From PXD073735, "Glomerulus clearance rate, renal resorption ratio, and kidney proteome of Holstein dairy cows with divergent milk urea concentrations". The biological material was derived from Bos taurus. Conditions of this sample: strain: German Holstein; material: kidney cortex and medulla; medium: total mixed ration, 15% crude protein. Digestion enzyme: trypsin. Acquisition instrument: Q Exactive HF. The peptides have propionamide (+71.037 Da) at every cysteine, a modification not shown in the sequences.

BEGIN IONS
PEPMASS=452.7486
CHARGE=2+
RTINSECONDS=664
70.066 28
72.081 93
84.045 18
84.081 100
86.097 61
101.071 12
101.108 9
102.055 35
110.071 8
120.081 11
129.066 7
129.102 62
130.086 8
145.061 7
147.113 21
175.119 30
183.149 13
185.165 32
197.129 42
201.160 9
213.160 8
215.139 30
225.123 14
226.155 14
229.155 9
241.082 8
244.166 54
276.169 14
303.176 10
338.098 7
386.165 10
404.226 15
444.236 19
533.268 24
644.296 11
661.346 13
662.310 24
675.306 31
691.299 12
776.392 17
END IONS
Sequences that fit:
  KDAQAFPK (prob. 90%)
Mods: none; Molecular formula: C41H65N11O12; Theoretical neutral mass: 903.4814 Da; Bond coverage: 3 of 7; Protein: Pyridine nucleotide-disulfide oxidoreductase domain-containing protein 2 (PYROXD2, Q3MHH6); Position in protein: 154-161; Protein's organism: Bos taurus
Peak assignments:
147.113  y1
244.166  y2
776.392  y7
129.102  y1-18
130.086  y1-17
226.155  y2-18
644.296  b6-17
101.108  a1
444.236  prec-17^2+
70.066  immonium P
84.045  immonium Q-17
84.081  immonium K-17
101.071  immonium Q
120.081  immonium F